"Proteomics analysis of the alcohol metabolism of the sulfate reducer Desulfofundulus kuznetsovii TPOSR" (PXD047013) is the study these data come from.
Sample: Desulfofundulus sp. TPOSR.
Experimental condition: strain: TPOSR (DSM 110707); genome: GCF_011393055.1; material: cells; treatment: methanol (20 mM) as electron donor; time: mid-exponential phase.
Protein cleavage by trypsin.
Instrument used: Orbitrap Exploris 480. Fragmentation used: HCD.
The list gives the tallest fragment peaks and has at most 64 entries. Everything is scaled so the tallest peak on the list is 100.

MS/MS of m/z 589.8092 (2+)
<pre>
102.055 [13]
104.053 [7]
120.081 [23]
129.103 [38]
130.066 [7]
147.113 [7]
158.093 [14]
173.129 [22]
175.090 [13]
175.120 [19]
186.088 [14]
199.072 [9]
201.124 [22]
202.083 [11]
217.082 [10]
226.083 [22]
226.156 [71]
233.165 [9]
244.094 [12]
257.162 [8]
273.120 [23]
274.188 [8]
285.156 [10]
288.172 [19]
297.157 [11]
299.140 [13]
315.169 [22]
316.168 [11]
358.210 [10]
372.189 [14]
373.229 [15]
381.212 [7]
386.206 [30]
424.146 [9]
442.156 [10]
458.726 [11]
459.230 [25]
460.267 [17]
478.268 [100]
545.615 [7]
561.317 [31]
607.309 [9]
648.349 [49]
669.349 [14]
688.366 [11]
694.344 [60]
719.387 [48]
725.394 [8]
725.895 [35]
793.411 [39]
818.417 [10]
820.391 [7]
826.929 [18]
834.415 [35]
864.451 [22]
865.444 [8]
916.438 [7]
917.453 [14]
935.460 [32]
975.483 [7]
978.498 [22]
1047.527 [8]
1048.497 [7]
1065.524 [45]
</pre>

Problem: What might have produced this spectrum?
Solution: ISNAVSEPKFS [99%]

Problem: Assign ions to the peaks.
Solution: 478.268 y4; 694.344 y6; 1065.524 y10; 793.411 y7; 386.206 b4; 120.081 immonium F; 273.120 SNA internal; 173.129 a2; 315.169 b3; 201.124 b2; 978.498 y9; 864.451 y8; 372.189 SNAV internal; 102.055 immonium E; 297.157 b3-18; 285.156 NAV internal; 358.210 a4; 607.309 y5; 1048.497 y10-17; 381.212 y3

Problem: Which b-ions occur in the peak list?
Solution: b2, b3 and b4.

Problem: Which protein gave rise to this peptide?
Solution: Dissimilatory sulfite reductase beta subunit (SAMN02745219_00873, A0A1M6DA33, Desulfofundulus thermosubterraneus), residues 289 to 299.

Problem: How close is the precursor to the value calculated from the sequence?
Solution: The m/z calculates to 589.8062, so the error is +5.0 ppm.